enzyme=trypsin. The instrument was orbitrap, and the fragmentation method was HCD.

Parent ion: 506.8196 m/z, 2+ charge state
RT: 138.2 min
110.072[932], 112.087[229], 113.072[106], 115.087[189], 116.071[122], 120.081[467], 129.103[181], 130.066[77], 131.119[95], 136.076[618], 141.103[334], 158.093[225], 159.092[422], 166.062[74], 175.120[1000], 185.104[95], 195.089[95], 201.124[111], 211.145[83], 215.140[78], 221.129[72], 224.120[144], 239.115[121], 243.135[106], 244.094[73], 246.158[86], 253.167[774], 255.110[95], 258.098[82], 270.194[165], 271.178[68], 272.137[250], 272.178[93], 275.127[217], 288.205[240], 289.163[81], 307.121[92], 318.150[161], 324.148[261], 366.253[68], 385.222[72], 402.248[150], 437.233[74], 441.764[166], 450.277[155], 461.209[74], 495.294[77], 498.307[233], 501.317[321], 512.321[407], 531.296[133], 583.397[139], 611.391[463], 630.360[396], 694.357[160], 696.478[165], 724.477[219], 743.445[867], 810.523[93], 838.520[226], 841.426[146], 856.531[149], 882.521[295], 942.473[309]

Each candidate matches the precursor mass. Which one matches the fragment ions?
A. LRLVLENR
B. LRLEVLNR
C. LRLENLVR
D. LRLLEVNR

B, which is LRLEVLNR. In terms of matched b and y ions, the counts are 9 for A, 12 for B, 8 for C and 8 for D.

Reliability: confident
Annotation:
175.120  y1
743.445  y6
253.167  b2-17
611.391  b5
512.321  b4
630.360  y5
501.317  y4
882.521  y7-17
272.137  y2-17
498.307  p-17^2
112.087  imm(R-17)
838.520  b7
158.093  y1-17
724.477  b6
441.764  y7-17^2
696.478  a6
270.194  b2
450.277  y7^2
402.248  y3
583.397  a5
243.135  int(LE)
810.523  a7
289.163  y2
215.140  int(LE-28)
495.294  b4-17
385.222  y3-17
366.253  b3-17